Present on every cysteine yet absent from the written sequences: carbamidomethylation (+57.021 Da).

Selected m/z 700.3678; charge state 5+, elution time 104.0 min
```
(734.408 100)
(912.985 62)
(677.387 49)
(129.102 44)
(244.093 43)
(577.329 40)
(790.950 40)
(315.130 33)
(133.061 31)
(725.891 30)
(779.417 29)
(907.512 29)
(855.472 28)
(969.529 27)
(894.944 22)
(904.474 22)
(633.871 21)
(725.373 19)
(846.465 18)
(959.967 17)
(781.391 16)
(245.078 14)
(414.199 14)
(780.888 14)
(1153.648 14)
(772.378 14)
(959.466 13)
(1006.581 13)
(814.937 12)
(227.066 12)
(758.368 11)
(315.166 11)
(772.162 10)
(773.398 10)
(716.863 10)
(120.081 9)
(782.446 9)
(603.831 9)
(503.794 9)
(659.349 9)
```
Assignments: 779.417 -> y6 | 907.512 -> y7 +K | 1006.581 -> y8 +V | 503.794 -> y8++ | 1153.648 -> y9 +F | 577.329 -> y9++ | 633.871 -> y10++ +L | 677.387 -> y11++ +S | 734.408 -> y12++ +N | 790.950 -> y13++ +L | 855.472 -> y14++ +E | 912.985 -> y15++ +D | 969.529 -> y16++ +L | 244.093 -> b2 +DQ | 315.130 -> b3 +A | 414.199 -> b4 +V | 315.166 -> b6++ +KS | 758.368 -> b7 +E | 716.863 -> b13++ | 780.888 -> b14++ +Q | 894.944 -> b16++ +LD | 959.466 -> b17++ +E | 725.891 -> y12-NH3++ | 846.465 -> y14-H2O++ | 904.474 -> y15-NH3++ | 227.066 -> b2-NH3 | 772.378 -> b14-NH3++ | 245.078 -> int DE | 120.081 -> F immonium | 781.391 -> b14++ 13C | 959.967 -> b17++ 13C
ID: DQAVKSEMSKLNTQLDELNSLFVKYNRKAQ
Probability: 0.99
Alternative assignments: none in contention
Modified residues: none | Elemental formula: C151H249N43O50S | Bonds covered: 17 of 29 | Order not fixed by the main ion series: D1-Q2, K5-S6, M8-T13, Y25-Q30

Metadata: Enzymatic digestion was performed using Asp-N. The fragmentation method was HCD, and the measurements were made on Orbitrap Exploris 480.